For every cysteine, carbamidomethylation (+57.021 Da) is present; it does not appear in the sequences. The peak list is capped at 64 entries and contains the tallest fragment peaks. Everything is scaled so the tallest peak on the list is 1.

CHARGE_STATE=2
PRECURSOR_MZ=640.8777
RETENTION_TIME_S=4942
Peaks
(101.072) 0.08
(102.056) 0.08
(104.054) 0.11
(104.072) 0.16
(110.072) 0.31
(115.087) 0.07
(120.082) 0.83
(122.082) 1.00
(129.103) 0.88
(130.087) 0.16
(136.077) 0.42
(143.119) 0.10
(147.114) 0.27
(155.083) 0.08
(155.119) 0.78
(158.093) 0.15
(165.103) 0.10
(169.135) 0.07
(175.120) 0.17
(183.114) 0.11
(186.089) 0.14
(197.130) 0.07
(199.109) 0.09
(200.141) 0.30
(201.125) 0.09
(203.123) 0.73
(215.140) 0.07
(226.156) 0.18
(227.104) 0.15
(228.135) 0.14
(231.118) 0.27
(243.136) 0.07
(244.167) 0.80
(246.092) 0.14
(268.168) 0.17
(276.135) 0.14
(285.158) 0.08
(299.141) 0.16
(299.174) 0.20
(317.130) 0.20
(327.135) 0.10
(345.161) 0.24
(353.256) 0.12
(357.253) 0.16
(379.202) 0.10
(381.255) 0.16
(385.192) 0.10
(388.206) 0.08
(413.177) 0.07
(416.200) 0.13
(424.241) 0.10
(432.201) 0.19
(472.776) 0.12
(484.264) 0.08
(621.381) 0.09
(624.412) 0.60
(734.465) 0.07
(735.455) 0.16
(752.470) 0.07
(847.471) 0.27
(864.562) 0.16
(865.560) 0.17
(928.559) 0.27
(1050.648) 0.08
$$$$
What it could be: {"VMNALQPGIIPK": "high"}
Precursor error: +6.7 ppm
Explained intensity: 42%
Bond coverage: 8 of 11
Peak assignments: 101.072 imm(Q), 104.054 imm(M), 129.103 y1-18, 130.087 y1-17, 147.114 y1, 203.123 a2, 226.156 y2-18, 231.118 b2, 244.167 y2, 268.168 internal PGI, 299.174 internal NAL, 317.130 internal MNA, 345.161 b3, 357.253 y3, 381.255 internal PGII, 388.206 a4, 416.200 b4, 624.412 y6, 752.470 y7, 865.560 y8, 1050.648 y10

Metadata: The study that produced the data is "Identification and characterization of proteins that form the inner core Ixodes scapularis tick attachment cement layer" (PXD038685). Species in the dataset: Ixodes scapularis and Oryctolagus cuniculus. Experimental condition: extract: urea protein extract, trypsin digest. The peptides result from digestion with trypsin. Which instrument? Q Exactive HF.